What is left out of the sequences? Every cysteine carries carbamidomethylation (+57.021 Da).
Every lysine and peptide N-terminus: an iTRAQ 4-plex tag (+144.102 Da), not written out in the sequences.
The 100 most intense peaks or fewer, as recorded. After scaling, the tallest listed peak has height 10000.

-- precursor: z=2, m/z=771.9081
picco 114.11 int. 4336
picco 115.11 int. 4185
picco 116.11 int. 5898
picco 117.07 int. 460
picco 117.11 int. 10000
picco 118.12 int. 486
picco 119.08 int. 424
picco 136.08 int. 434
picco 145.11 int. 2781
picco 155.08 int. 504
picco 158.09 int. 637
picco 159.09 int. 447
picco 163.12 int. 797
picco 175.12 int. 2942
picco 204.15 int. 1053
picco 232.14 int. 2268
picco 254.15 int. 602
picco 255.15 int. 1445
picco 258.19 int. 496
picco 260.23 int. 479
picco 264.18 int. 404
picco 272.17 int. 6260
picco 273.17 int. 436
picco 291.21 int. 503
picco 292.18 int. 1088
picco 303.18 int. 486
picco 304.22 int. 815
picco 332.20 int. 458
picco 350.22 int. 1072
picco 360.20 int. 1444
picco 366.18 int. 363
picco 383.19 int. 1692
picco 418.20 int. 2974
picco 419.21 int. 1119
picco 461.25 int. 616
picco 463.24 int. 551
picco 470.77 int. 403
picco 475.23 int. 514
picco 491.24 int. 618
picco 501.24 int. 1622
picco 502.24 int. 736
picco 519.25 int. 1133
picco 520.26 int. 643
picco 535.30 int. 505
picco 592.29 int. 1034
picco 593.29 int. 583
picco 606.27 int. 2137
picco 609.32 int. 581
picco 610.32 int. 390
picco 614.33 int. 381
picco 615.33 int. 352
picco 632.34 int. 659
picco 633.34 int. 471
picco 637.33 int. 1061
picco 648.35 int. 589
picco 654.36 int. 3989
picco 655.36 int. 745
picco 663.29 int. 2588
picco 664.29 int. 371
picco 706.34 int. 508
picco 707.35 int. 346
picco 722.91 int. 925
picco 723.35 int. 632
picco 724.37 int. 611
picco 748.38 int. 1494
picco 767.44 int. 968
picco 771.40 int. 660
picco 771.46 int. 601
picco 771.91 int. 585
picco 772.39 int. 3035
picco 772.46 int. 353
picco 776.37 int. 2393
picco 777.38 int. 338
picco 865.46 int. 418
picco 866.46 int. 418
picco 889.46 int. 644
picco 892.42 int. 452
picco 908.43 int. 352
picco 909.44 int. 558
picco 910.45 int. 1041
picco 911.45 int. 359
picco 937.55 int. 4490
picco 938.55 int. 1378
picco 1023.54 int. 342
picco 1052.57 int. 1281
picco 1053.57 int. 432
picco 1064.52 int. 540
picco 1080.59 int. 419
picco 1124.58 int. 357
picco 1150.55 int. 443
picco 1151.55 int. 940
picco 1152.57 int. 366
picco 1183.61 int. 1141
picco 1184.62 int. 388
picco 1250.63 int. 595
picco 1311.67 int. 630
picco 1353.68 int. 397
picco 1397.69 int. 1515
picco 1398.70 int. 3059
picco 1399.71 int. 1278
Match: SQMDGLIPGVEPR
Match probability: 99%
Precursor mass error: +1.5 ppm | Share of listed intensity explained: 63% | Cleavages seen: 9 of 12 | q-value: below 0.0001 | Protein: Nucleolar protein 58 (Nop58, Q6DFW4) | Residues: 121-133
Peak annotations: {"175.12": "y1+", "272.17": "y2+", "654.36": "y6+", "767.44": "y7+", "937.55": "y9+", "1052.57": "y10+", "1183.61": "y11+", "1311.67": "y12+", "232.14": "b1+", "360.20": "b2+", "491.24": "b3+", "606.27": "b4+", "663.29": "b5+", "776.37": "b6+", "889.46": "b7+", "158.09": "y1-NH3+", "255.15": "y2-NH3+", "637.33": "y6-NH3+", "1124.58": "b10-H2O+", "204.15": "a1+", "332.20": "a2+", "463.24": "a3+", "748.38": "a6+", "771.91": "p++", "155.08": "internal PG", "254.15": "internal PGV", "383.19": "internal PGVE", "145.11": "tag ion", "114.11": "reporter ion", "115.11": "reporter ion", "116.11": "reporter ion", "117.11": "reporter ion", "118.12": "reporter ion 13C", "273.17": "y2+ 13C", "655.36": "y6+ 13C", "664.29": "b5+ 13C", "777.38": "b6+ 13C", "938.55": "y9+ 13C", "1053.57": "y10+ 13C", "1184.62": "y11+ 13C"}

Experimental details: Source organism: Mus musculus. Conditions of this sample: material: sperm; itraq mix: Cmtm4 knockout and wild type. Proteins were proteolysed with trypsin. Mass spectrometer used: Q Exactive.